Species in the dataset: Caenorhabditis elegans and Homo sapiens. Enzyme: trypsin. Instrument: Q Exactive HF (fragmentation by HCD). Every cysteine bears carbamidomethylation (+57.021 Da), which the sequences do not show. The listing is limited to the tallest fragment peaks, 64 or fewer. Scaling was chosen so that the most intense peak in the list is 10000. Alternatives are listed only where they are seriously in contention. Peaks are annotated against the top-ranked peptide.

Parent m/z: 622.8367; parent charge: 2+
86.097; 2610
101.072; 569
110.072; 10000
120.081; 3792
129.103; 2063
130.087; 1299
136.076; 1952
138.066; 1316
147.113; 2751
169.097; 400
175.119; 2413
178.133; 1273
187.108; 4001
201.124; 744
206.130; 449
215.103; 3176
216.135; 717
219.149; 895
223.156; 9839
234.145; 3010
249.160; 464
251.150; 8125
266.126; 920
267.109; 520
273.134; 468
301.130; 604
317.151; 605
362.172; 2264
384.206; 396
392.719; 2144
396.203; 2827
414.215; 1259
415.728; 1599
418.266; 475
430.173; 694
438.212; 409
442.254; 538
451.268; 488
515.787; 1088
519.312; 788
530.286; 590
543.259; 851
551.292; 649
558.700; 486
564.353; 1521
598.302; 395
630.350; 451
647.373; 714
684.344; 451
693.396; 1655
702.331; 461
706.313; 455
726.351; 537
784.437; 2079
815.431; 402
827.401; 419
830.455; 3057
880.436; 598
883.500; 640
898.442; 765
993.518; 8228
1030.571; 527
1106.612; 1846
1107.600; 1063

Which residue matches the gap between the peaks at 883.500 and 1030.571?
Subtraction gives 147.071, which matches the residue mass of phenylalanine (F) (147.068).

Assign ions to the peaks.
- 86.097: Imm-L/I
- 101.072: Imm-Q
- 110.072: Imm-H
- 120.081: Imm-F
- 129.103: y1-H2O
- 130.087: y1-NH3
- 147.113: y1
- 187.108: a2
- 201.124: IS internal
- 215.103: b2
- 216.135: y2-H2O
- 234.145: y2
- 266.126: HQ internal
- 362.172: b3
- 384.206: y7-NH3(2+)
- 392.719: y7(2+)
- 418.266: y4
- 438.212: HQTA internal
- 442.254: y8(2+)
- 515.787: y9(2+)
- 519.312: y5
- 598.302: b5
- 630.350: y6-NH3
- 647.373: y6
- 726.351: b6
- 784.437: y7
- 827.401: b7
- 880.436: b8-H2O
- 883.500: y8
- 898.442: b8
- 993.518: b9-H2O
- 1030.571: y9

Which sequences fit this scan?
* DVFVHQTAISK: near certain
Probable second peptide in the scan: HLYHELYLR [z=2] - y1 175.119, b2 251.150, b3 414.215, y3 451.268, y4 564.353, y5 693.396, y6 830.455